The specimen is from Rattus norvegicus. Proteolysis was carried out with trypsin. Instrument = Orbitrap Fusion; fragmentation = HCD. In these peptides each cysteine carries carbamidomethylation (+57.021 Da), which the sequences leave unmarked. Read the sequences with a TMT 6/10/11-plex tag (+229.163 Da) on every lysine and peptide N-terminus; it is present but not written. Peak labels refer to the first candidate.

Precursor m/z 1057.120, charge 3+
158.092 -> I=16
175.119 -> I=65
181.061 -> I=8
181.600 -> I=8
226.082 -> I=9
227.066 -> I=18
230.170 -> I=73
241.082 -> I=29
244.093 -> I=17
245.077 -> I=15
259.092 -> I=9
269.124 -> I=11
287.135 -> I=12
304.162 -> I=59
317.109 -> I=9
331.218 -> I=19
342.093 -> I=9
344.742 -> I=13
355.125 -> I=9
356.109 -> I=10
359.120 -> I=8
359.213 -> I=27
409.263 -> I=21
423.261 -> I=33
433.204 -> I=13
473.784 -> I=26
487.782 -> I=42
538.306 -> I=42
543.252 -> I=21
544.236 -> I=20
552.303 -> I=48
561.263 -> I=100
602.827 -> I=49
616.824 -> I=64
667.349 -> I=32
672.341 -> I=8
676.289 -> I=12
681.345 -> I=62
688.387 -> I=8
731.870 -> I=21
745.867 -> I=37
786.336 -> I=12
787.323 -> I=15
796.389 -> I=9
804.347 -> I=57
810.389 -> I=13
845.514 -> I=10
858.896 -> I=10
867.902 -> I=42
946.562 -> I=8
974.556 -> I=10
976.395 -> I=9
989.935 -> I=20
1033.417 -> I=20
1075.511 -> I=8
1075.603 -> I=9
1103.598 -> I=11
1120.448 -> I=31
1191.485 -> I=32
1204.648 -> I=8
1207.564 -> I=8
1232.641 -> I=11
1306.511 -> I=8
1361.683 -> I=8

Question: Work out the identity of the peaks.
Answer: 175.119 y1, 304.162 y2, 433.204 y3, 561.263 y4, 676.289 y5, 804.347 y6, 976.395 y8, 1033.417 y9, 1120.448 y10, 1191.485 y11, 1306.511 y12, 359.213 b1, 845.514 b3, 423.261 b3++, 974.556 b4, 487.782 b4++, 1103.598 b5, 552.303 b5++, 1232.641 b6, 616.824 b6++, 1361.683 b7, 681.345 b7++, 745.867 b8++, 810.389 b9++, 867.902 b10++, 989.935 b12++, 158.092 y1-NH3, 287.135 y2-NH3, 543.252 y4-H2O, 544.236 y4-NH3, 786.336 y6-H2O, 787.323 y6-NH3, 672.341 b7-H2O++, 858.896 b10-H2O++, 331.218 a1, 946.562 a4, 1075.603 a5, 1204.648 a6, 227.066 internal ED-H2O, 241.082 internal EE-H2O, 244.093 internal DQ, 245.077 internal ED, 259.092 internal EE, 317.109 internal SGGD, 359.120 internal DQD, 230.170 cleaved tag

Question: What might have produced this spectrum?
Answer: EKEEEEEEEDEDASGGDQDQEER
Match probability: 0.99

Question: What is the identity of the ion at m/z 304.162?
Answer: Ion y2 is the peak at m/z 304.162: the last 2 residues (ER), charge 1+.

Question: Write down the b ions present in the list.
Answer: b1, b3, b4, b5, b6, b7, b8, b9, b10 and b12.